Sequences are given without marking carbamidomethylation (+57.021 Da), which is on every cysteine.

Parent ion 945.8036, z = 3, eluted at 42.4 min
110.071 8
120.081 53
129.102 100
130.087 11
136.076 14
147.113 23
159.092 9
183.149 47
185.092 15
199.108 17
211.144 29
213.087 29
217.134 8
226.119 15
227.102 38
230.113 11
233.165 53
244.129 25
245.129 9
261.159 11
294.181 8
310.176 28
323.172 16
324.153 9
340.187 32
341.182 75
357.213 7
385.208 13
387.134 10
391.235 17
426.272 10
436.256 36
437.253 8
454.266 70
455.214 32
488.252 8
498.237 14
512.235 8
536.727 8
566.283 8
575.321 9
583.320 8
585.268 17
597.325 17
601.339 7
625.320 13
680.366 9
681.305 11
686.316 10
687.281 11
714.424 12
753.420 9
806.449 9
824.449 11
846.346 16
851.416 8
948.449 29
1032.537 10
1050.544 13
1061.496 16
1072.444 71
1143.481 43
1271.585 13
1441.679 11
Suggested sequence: LFPDKLPEPLEDGLKAPECTSGMYK
Confidence: 0.99
Could also be: none found
Modified residues: only the fixed ones
Precursor error: +0.7 ppm
Share of listed intensity explained: 65%
Precursor neutral mass: 2834.389 Da
Residues whose order the peaks leave open: L1-F2, P3-K5, P7-E8, P9-D12, G13-L14, P17-E18, G22-M23
Fragment matches:
- imm. F, 120.081
- y1-H2O, 129.102
- y1-NH3, 130.087
- imm. Y, 136.076
- y1, 147.113
- a2, 233.165
- b2, 261.159
- y2, 310.176
- internal-PEP, 324.153
- internal-LPE, 340.187
- internal-PDK, 341.182
- internal-DKL, 357.213
- internal-PEC, 387.134
- internal-PDKL, 454.266
- internal-PLED, 455.214
- internal-FPDK, 488.252
- y4, 498.237
- internal-PLEDG, 512.235
- y9++, 536.727
- internal-PEPLE, 566.283
- b5-H2O, 583.320
- y5, 585.268
- b5, 601.339
- internal-PLEDGL, 625.320
- internal-PDKLPE, 680.366
- internal-PEPLED, 681.305
- y6, 686.316
- b6, 714.424
- y7, 846.346
- y17++, 948.449
- y19++, 1061.496
- y9, 1072.444
- y10, 1143.481
- y11, 1271.585
- y13, 1441.679

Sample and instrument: The sample: run type: standard. The spectra were recorded with HCD fragmentation. Sample: chemically synthesised peptides.